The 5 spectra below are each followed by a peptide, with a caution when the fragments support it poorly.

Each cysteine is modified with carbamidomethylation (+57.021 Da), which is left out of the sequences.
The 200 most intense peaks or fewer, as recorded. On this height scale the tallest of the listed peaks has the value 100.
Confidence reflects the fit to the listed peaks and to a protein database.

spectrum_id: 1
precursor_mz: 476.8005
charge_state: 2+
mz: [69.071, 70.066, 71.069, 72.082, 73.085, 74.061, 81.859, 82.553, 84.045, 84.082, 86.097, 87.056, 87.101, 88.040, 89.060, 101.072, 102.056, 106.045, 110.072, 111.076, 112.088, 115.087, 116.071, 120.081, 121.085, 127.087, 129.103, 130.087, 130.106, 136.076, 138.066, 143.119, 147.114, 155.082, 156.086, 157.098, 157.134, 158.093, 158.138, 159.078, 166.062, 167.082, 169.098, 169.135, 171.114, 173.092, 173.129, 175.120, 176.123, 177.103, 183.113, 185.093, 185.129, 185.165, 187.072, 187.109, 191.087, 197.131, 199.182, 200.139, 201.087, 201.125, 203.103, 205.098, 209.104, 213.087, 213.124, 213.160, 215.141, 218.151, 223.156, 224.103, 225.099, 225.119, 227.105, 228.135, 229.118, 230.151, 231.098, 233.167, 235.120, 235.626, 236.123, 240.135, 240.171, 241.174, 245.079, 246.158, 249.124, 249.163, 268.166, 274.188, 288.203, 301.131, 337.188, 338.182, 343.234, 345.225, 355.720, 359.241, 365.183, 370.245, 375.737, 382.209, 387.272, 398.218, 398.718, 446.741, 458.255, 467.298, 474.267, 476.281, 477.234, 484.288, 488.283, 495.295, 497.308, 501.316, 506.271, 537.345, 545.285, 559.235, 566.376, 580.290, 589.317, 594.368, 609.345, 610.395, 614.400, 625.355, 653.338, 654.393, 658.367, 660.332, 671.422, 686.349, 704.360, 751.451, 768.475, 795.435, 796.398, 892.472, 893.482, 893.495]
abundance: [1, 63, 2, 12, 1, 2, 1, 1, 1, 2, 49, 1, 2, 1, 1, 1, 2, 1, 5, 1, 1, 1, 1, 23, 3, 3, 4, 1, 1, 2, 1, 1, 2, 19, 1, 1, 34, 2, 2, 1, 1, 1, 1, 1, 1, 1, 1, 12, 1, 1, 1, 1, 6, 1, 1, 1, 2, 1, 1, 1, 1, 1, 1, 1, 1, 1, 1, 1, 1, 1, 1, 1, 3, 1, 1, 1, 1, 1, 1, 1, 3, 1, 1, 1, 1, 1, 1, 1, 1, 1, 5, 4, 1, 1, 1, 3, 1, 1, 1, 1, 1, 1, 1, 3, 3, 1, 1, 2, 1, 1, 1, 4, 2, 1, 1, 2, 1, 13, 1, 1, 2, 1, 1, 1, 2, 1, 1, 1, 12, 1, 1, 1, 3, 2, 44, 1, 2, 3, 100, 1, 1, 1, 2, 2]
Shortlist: no reliable match
Neutral mass: 951.586 Da

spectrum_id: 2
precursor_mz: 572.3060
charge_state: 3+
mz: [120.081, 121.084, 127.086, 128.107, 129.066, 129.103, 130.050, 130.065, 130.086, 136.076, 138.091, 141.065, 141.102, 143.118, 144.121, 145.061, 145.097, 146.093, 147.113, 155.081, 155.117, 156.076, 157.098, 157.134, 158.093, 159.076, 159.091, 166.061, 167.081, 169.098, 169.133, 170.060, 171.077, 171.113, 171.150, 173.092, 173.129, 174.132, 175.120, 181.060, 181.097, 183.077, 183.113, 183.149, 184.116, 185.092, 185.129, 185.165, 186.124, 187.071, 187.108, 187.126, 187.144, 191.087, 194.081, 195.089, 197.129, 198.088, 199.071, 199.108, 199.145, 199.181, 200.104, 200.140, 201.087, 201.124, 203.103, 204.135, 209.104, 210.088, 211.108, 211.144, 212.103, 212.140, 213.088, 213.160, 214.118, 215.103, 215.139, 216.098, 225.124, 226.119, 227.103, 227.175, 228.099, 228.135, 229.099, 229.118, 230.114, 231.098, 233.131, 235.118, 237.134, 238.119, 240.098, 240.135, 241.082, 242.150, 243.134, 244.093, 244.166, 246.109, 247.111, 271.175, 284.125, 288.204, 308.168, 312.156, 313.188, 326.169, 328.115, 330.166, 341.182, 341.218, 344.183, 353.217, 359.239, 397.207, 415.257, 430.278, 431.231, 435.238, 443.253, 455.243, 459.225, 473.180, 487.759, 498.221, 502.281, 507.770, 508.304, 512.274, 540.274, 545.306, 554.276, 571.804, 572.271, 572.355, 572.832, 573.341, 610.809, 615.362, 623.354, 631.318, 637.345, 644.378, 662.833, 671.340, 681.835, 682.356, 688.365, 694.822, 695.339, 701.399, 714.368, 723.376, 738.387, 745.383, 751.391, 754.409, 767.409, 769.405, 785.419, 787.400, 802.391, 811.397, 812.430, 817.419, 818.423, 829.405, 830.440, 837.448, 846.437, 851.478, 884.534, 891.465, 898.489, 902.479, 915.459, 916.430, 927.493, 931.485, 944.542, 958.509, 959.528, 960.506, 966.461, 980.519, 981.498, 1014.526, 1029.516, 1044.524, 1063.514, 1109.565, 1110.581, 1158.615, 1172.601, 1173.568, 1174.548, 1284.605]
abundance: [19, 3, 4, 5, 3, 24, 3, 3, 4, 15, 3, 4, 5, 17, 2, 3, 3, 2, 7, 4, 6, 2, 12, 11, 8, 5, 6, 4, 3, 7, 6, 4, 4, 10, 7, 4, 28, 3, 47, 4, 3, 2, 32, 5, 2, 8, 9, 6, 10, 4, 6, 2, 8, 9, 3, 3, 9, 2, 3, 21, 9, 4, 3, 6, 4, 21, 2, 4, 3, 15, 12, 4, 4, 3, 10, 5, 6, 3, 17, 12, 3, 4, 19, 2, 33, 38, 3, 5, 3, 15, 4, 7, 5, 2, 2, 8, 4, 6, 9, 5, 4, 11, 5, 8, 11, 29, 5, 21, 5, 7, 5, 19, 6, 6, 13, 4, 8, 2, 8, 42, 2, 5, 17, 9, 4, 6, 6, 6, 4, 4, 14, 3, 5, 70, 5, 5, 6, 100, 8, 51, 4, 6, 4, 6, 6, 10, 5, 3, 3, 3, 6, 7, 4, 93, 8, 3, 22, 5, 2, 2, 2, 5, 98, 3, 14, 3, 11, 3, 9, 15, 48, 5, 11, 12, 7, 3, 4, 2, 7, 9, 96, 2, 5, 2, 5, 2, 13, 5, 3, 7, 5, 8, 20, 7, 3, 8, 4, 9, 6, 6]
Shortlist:
1) VTEIVGTSPEGVDAAIR picked at isotope +1 (fairly high, 90%)
PTMs: none
Neutral mass: 1713.896 Da (M+1 peak)
What each peak is:
| m/z | ion |
|---|---|
| 175.120 | y1 |
| 288.204 | y2 |
| 359.239 | y3 |
| 430.278 | y4 |
| 545.306 | y5 |
| 644.378 | y6 |
| 701.399 | y7 |
| 830.440 | y8 |
| 927.493 | y9 |
| 1014.526 | y10 |
| 507.770 | y10 2+ |
| 1172.601 | y12 |
| 201.124 | b2 |
| 330.166 | b3 |
| 443.253 | b4 |
| 158.093 | y1-NH3 |
| 271.175 | y2-NH3 |
| 812.430 | y8-H2O |
| 455.243 | y9-H2O 2+ |
| 183.113 | b2-H2O |
| 312.156 | b3-H2O |
| 769.405 | b8-H2O |
| 173.129 | a2 |
| 415.257 | a4 |
| 129.103 | internal VG-CO |
| 141.065 | internal GT-H2O |
| 157.098 | internal VG |
| 157.134 | internal AI-CO |
| 159.076 | internal GT |
| 167.081 | internal SP-H2O |
| 185.092 | internal SP |
| 185.129 | internal AI |
| 185.165 | internal IV-CO |
| 187.071 | internal EG |
| 187.108 | internal VD-CO |
| 199.108 | internal PE-CO |
| 203.103 | internal TE-CO |
| 213.088 | internal TE-H2O |
| 213.160 | internal IV |
| 215.103 | internal VD |
| 215.139 | internal EI-CO |
| 225.124 | internal EI-H2O |
| 227.103 | internal PE |
| 228.099 | internal GTS-H2O |
| 231.098 | internal TE |
| 243.134 | internal EI |
| 246.109 | internal GTS |
| 284.125 | internal PEG |
| 344.183 | internal TEI |
| 498.221 | internal PEGVD |
| 174.132 | a2 13C |
| 184.116 | b2-H2O 13C |
| 247.111 | internal GTS 13C |

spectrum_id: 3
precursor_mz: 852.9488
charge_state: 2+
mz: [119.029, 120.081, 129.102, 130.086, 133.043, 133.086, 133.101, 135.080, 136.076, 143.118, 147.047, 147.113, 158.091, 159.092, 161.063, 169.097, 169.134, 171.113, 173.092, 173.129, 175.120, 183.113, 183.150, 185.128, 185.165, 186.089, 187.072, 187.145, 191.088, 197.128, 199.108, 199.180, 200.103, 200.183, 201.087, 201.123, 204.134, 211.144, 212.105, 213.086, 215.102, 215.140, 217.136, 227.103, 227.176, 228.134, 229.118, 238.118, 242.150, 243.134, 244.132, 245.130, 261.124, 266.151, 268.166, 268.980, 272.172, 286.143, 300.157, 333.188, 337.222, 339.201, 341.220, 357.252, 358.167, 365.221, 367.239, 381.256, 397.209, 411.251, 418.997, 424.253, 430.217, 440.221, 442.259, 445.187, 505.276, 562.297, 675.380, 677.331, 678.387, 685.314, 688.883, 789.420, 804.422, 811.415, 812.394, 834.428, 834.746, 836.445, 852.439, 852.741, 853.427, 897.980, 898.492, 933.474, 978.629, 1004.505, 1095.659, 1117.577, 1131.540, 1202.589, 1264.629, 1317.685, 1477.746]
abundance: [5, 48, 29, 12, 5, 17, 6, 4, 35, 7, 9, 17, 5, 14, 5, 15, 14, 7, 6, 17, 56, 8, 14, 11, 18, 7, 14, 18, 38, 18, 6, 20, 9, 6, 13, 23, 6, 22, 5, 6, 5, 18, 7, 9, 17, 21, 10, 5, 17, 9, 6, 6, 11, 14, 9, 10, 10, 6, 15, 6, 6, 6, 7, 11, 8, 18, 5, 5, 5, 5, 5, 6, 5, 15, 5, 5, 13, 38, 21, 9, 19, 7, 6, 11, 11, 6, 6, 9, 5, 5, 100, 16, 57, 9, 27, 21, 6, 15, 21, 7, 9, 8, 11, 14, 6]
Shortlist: no reliable match
Neutral mass: 1703.883 Da

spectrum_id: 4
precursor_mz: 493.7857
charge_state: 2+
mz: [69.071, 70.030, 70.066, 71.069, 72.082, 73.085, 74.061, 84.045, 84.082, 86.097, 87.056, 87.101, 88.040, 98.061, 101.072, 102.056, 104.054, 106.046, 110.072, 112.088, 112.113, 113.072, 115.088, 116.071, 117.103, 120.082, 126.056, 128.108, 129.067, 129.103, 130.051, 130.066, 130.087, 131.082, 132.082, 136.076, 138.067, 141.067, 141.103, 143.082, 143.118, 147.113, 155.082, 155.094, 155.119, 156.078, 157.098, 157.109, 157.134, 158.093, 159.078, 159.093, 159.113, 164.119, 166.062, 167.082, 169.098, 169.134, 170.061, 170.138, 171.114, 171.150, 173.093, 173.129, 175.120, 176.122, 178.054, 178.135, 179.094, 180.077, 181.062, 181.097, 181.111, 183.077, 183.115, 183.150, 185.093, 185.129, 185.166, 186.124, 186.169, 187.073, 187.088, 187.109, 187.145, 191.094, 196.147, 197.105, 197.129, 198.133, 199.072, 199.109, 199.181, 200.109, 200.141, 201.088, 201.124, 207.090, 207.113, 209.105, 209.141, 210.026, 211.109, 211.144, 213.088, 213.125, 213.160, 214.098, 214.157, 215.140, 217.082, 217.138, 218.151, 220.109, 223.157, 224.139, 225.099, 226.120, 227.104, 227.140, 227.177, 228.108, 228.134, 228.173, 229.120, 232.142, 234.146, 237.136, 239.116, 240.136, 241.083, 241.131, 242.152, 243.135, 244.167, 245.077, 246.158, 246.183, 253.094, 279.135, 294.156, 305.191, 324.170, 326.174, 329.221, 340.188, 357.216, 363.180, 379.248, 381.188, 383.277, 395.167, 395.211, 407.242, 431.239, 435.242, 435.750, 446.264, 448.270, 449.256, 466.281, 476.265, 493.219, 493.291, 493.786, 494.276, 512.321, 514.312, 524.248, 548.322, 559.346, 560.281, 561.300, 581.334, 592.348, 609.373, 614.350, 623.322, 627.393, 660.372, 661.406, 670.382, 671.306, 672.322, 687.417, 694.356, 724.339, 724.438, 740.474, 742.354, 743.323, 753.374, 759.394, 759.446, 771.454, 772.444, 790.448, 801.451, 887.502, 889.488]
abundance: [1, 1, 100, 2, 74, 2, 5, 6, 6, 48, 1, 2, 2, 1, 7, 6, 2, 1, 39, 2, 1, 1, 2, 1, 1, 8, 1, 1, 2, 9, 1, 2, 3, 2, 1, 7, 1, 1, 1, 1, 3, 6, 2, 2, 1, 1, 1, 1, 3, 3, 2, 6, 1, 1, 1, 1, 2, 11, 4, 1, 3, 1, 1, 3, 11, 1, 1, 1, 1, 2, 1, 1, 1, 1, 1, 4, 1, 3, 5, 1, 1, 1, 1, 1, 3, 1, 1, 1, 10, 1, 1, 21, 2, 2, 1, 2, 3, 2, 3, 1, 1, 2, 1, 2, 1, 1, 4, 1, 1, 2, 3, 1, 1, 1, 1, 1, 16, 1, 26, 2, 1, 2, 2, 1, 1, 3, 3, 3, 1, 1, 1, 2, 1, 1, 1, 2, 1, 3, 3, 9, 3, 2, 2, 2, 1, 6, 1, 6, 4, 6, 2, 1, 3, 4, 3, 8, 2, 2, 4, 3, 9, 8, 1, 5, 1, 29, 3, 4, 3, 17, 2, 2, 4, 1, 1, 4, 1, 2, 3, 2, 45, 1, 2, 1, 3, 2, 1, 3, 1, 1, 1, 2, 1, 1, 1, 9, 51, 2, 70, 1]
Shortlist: no reliable match
Neutral mass: 985.557 Da

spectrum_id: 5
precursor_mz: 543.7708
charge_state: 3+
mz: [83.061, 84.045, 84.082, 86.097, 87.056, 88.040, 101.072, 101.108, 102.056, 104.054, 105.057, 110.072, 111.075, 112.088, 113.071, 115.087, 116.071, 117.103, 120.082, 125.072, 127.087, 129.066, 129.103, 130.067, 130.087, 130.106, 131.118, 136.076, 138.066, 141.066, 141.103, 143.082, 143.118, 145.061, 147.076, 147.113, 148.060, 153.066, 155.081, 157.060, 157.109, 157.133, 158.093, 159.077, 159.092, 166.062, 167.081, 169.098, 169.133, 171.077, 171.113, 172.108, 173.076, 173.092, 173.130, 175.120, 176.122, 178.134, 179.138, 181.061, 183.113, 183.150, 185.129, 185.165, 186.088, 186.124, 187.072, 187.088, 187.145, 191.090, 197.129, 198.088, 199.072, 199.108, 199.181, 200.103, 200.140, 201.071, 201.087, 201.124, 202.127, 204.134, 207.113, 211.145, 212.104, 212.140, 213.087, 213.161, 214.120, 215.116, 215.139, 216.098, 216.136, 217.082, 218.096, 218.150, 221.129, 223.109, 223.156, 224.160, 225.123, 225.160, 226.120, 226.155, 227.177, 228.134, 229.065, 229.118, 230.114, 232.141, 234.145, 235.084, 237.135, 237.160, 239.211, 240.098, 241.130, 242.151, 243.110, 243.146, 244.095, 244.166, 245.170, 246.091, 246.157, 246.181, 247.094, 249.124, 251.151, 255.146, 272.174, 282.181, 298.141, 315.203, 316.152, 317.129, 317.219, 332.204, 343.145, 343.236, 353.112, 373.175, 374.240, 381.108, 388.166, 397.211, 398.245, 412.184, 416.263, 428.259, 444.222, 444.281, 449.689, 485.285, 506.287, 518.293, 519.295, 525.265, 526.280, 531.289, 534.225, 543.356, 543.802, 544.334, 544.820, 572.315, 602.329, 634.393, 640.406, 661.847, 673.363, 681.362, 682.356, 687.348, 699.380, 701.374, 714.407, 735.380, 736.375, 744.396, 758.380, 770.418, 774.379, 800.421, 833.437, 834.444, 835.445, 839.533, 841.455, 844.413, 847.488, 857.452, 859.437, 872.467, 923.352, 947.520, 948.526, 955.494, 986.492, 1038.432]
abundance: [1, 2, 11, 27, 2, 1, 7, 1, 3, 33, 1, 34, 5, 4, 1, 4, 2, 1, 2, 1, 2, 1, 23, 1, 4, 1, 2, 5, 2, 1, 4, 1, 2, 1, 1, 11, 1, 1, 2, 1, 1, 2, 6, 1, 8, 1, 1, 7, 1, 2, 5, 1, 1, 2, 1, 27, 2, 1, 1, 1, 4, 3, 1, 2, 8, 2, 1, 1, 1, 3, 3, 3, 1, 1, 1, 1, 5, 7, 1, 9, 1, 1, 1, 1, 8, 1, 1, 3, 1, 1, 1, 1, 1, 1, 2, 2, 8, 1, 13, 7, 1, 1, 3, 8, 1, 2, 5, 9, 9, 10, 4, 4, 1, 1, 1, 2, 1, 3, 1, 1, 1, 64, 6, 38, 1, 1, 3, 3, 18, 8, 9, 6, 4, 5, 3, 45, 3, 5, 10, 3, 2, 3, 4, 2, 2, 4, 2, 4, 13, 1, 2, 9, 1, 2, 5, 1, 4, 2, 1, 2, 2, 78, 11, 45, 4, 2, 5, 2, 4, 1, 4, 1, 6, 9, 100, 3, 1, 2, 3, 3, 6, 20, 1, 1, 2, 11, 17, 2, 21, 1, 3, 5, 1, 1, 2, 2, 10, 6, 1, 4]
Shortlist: none found
Neutral mass: 1628.291 Da

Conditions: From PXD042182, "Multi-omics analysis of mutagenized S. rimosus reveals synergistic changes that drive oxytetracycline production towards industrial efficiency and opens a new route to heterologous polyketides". The sample was sourced from Streptomyces rimosus subsp. rimosus. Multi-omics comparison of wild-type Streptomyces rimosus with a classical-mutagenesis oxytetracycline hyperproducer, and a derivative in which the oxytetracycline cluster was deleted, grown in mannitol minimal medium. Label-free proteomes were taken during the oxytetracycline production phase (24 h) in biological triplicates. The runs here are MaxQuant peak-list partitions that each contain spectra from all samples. The protease used was trypsin. These spectra were measured on Q Exactive HF. Fragment peaks have been charge-reduced to 1+ wherever their charge could be determined.